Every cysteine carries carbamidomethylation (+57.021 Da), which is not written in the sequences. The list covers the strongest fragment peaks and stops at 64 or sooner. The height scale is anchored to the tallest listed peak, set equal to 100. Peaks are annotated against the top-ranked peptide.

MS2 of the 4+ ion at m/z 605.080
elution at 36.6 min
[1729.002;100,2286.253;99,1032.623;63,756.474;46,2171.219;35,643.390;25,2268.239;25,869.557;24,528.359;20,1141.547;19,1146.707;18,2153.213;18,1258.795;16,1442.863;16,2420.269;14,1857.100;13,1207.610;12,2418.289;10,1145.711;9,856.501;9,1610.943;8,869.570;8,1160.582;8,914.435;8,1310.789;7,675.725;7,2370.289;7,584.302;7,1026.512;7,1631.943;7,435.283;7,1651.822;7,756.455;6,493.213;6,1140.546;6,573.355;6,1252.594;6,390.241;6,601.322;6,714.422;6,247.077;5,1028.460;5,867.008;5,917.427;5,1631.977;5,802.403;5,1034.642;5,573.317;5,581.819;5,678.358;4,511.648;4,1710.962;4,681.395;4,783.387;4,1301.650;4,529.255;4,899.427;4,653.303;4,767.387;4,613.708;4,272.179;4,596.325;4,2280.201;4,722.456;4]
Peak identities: y15+ 1729.002, y20+ 2286.253, y8+ 1032.623, y6+ 756.474, y19+ 2171.219, y5+ 643.390, y20-H2O+ 2268.239, y7+ 869.557, y4+ 528.359, y19-H2O+ 2153.213, y10+ 1258.795, y16+ 1857.100, y9+ 1145.711, y15-NH3++ 856.501, internal-PSTGQL 584.302, y14+ 1631.943, y7++ 435.283, y9++ 573.355, internal-LIY 390.241, b2+ 247.077, y18+++ 681.395
ID: MDEGQKPSTGQLIYLIDKKPR
Estimated confidence: 0.99
PTMs: none | Calculated mass: 2416.2784 Da | Matched intensity: 65% | Bonds covered: 13 of 20 | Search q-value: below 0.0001 | Taxon: Chryseobacterium nematophagum | Residues the ladder does not order: G4-Q5, S8-Q11, K18-R21

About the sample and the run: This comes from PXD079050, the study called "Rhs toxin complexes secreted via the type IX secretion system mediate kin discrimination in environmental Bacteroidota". Sample source (organism): Chryseobacterium nematophagum. enzyme=trypsin. The instrument in this experiment was timsTOF HT.